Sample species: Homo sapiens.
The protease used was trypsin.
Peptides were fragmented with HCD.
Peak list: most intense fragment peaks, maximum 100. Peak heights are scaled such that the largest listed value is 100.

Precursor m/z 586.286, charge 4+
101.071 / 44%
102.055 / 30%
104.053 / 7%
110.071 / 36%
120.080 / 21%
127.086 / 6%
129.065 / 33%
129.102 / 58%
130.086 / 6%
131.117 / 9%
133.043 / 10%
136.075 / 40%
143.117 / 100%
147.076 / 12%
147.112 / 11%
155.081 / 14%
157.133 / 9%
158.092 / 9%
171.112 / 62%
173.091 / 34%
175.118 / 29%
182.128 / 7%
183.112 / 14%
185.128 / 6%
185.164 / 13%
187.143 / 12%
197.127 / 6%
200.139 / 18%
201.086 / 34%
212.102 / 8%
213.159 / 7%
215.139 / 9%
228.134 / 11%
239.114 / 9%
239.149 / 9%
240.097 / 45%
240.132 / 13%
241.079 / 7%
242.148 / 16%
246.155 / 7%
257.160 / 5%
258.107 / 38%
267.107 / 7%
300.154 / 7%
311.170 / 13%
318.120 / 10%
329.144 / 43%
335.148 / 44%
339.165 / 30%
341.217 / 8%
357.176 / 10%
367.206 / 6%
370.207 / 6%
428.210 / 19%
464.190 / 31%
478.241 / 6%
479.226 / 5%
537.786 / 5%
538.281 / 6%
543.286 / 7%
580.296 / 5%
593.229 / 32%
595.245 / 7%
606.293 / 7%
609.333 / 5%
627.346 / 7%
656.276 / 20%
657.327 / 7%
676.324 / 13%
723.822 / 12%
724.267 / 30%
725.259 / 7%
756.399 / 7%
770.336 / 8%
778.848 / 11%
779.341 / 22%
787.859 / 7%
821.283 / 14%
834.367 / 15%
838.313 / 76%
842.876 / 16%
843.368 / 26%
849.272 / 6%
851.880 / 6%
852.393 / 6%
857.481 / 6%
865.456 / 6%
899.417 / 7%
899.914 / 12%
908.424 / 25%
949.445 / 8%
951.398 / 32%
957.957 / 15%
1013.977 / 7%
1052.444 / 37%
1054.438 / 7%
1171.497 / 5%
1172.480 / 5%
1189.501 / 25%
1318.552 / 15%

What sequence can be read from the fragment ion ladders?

The neutral mass calculated from the precursor m/z 586.286 and charge 4+ is 2341.115 Da.

The y series is read from the C-terminus and starts from water plus a proton (19.018):
y1 175.118: +156.100 = R
y2 335.148: +160.030 = C(+57.02)
y3 464.190: +129.042 = E
y4 593.229: +129.039 = E
y5 724.267: +131.038 = M
y6 838.313: +114.046 = N
y7 951.398: +113.085 = L/I
y8 1052.444: +101.046 = T
y9 1189.501: +137.057 = H
y10 1318.552: +129.051 = E
What is left from the last y ion to MH+: 1023.57 = a stretch of undetermined residues

b ladder as read from the N-terminus, with a proton (1.007) as the base:
b2 171.112: +170.105 = a gap that fits A + V, or G + L/I (order open)
b3 300.154: +129.042 = E
b4 428.210: +128.056 = Q

Between the cleavages of b 428.210 and y 1318.552, by the precursor mass: 596.37 = a stretch of undetermined residues

Together the steps give {170.105}EQ{596.37}EHTLNMEEC[Carbamidomethyl]R, with each open stretch written as its mass. L = Leu or Ile.

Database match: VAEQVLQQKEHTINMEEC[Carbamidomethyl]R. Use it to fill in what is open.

170.105 = VA (calculated 170.106)
596.37 = VLQQK (calculated 596.365)
The whole peptide comes to 2341.115 Da, against 2341.115 measured.

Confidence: 0.99
Fragment assignments: 101.071 = Imm-Q, 102.055 = Imm-E, 104.053 = Imm-M, 110.071 = Imm-H, 133.043 = Imm-C(cam), 143.117 = a2, 158.092 = y1-NH3, 171.112 = b2, 173.091 = internal AE-CO, 175.118 = y1, 185.164 = internal VL-CO, 187.143 = internal TI-CO, 197.127 = internal TI-H2O, 200.139 = internal QV-CO, 201.086 = internal AE, 213.159 = internal VL, 215.139 = internal TI, 228.134 = internal QV, 239.114 = internal HT, 240.097 = internal EQ-H2O, 242.148 = internal LQ, 257.160 = internal QK, 258.107 = internal EQ, 267.107 = internal EH, 300.154 = b3, 318.120 = y2-NH3, 329.144 = internal AEQ, 335.148 = y2, 339.165 = internal EQV-H2O, 341.217 = internal QVL, 357.176 = internal EQV, 370.207 = internal LQQ, 428.210 = b4, 464.190 = y3, 593.229 = y4, 723.822 = y11++, 724.267 = y5, 778.848 = y12-H2O++, 779.341 = y12-NH3++, 787.859 = y12++, 821.283 = y6-NH3, 838.313 = y6, 842.876 = y13-H2O++, 843.368 = y13-NH3++, 851.880 = y13++, 899.417 = y14-H2O++, 899.914 = y14-NH3++, 908.424 = y14++, 949.445 = y15-NH3++, 951.398 = y7, 957.957 = y15++, 1052.444 = y8, 1171.497 = y9-H2O, 1172.480 = y9-NH3, 1189.501 = y9, 1318.552 = y10